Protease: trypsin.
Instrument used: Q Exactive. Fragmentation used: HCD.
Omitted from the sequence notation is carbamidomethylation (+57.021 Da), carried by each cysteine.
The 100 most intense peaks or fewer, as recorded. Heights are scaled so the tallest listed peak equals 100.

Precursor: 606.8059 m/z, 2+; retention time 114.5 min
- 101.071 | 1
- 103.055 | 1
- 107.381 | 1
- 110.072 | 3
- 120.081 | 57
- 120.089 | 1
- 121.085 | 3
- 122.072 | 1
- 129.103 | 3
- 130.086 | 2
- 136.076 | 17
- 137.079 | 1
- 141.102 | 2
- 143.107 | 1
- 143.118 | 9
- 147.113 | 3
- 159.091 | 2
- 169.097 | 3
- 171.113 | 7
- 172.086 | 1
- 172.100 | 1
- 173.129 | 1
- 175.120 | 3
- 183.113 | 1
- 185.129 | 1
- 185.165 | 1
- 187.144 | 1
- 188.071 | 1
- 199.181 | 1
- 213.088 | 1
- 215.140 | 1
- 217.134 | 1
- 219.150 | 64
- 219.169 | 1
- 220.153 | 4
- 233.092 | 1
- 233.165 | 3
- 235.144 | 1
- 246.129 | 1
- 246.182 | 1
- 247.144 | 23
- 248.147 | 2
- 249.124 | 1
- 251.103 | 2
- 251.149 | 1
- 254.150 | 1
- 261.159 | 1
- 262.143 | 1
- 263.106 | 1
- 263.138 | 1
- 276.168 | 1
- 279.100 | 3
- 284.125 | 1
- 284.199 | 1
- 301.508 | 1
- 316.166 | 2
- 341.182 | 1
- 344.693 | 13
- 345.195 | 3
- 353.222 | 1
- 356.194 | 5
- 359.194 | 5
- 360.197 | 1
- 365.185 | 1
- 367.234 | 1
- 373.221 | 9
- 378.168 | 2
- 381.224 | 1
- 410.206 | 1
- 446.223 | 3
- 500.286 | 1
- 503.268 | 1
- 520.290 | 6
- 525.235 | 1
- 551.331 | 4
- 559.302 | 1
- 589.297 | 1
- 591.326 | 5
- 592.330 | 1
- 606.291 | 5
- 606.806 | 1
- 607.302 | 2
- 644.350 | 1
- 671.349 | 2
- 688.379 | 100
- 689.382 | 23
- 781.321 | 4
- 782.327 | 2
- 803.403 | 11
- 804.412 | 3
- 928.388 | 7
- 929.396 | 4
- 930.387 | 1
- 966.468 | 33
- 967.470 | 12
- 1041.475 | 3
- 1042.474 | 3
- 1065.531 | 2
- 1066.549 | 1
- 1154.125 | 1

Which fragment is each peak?
ion	m/z
y1+ +R	175.120
y2+ +T	276.168
y3+ +P	373.221
y4+ +F	520.290
y5+ +A	591.326
y6+ +P	688.379
y6++	344.693
y7+ +D	803.403
y8+ +Y	966.468
y9+ +V	1065.531
b2+ +FV	247.144
b3+ +Y	410.206
b4+ +D	525.235
y3-NH3+	356.194
y6-NH3+	671.349
a2+	219.150
precursor++	606.806
int. PA-CO	141.102
int. PA	169.097
int. DP	213.088
int. VY-CO	235.144
int. YD-CO	251.103
int. VY	263.138
int. YD	279.100
int. DPA	284.125
int. PAF	316.166
int. VYD	378.168
imm. F	120.081
imm. Y	136.076
imm. F iso1	121.085
imm. Y iso1	137.079
a2+ iso1	220.153
b2+ iso1	248.147
y6++ iso1	345.195
y5+ iso1	592.330
y6+ iso1	689.382
y7+ iso1	804.412
y8+ iso1	967.470

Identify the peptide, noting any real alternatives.
FVYDPAFPTR (confidence 0.99)